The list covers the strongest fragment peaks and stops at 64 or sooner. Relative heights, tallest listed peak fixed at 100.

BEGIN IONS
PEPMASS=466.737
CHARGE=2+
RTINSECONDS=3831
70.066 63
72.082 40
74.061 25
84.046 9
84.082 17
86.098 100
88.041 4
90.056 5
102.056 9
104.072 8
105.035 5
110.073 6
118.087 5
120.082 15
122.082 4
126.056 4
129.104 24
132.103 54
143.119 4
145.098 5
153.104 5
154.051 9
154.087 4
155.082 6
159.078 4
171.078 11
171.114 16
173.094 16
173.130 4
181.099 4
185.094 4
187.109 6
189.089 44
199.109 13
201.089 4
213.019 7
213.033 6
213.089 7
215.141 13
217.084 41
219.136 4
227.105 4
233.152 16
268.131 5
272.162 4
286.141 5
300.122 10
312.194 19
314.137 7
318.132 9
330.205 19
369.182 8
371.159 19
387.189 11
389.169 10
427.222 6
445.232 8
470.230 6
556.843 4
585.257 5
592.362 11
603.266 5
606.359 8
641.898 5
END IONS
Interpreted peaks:
m/z 132.103: y_1+ +L
m/z 233.152: y_2+ +T
m/z 330.205: y_3+ +P
m/z 445.232: y_4+ +D
m/z 217.084: b_2+ +SE
m/z 318.132: b_3+ +T
m/z 389.169: b_4+ +A
m/z 603.266: b_6+ +VD
m/z 215.141: y_2-H2O+
m/z 312.194: y_3-H2O+
m/z 427.222: y_4-H2O+
m/z 300.122: b_3-H2O+
m/z 371.159: b_4-H2O+
m/z 470.230: b_5-H2O+
m/z 585.257: b_6-H2O+
m/z 189.089: a_2+
m/z 143.119: AV-CO internal
m/z 145.098: TA-CO internal
m/z 155.082: TA-H2O internal
m/z 171.114: AV internal
m/z 173.094: TA internal
m/z 181.099: PT-H2O internal
m/z 185.094: DP-CO internal
m/z 199.109: PT internal
m/z 213.089: DP internal
m/z 272.162: TAV internal
m/z 286.141: AVD internal
m/z 314.137: DPT internal
m/z 387.189: TAVD internal
m/z 70.066: immonium P
m/z 72.082: immonium V
m/z 74.061: immonium T
m/z 84.046: immonium E-H2O
m/z 86.098: immonium L/I
m/z 88.041: immonium D
m/z 102.056: immonium E
Possible identities:
1. SETAVDPTL 99%
Modified residues: none | Calculated mass: 931.4498 Da | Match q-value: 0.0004 | Source protein: Intermembrane lipid transfer protein VPS13A (VPS13A, Q96RL7) | Location: 473-481 | Order not fixed by the main ion series: S1-E2

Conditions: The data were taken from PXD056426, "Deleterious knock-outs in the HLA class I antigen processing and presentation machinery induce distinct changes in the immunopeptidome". The sample was prepared from Homo sapiens. The sample: strain: HAP1; material: cultured cells; extract: HLA class I immunopeptides (W6/32 immunoprecipitation). The peptides were not produced by a protease digestion step. Data were collected with HCD fragmentation on Q Exactive HF.